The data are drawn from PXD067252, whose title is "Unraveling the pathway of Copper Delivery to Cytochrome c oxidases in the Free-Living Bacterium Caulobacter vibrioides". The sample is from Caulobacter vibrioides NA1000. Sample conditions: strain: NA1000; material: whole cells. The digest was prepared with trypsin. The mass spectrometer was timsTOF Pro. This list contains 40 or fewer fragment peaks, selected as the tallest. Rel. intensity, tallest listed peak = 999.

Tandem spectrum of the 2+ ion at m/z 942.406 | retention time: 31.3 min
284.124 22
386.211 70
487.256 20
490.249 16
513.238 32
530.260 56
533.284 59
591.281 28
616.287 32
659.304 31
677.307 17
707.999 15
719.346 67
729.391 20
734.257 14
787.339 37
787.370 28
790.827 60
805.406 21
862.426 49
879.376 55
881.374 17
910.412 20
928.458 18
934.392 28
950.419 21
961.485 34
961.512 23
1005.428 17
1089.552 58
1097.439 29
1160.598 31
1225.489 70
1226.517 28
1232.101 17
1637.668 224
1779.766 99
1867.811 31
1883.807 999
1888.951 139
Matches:
1. FVGPEEGAM[Oxidation]AC[Carbamidomethyl]GEFGPGR, 0.99
Theoretical neutral mass: 1882.7978 Da
Share of listed intensity explained: 70%
Bonds covered: 10 of 17
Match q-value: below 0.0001
Protein: Coenzyme A biosynthesis bifunctional protein CoaBC (coaBC, A0A0H3CEG5)
Position in protein: 146-163
Stretches of unproven order: F1-V2, P4-E5, G7-A8, G12-E13, G15-R18
Matched peaks:
m/z 386.211: y4
m/z 533.284: y5
m/z 719.346: y7
m/z 879.376: y8
m/z 950.419: y9
m/z 1097.439: y10
m/z 1225.489: y12
m/z 790.827: y15^2+
m/z 1637.668: y16
m/z 530.260: b5
m/z 659.304: b6
m/z 787.370: b8
m/z 934.392: b9
m/z 1005.428: b10
m/z 910.412: p-64^2+
m/z 1883.807: p
m/z 284.124: internal GPE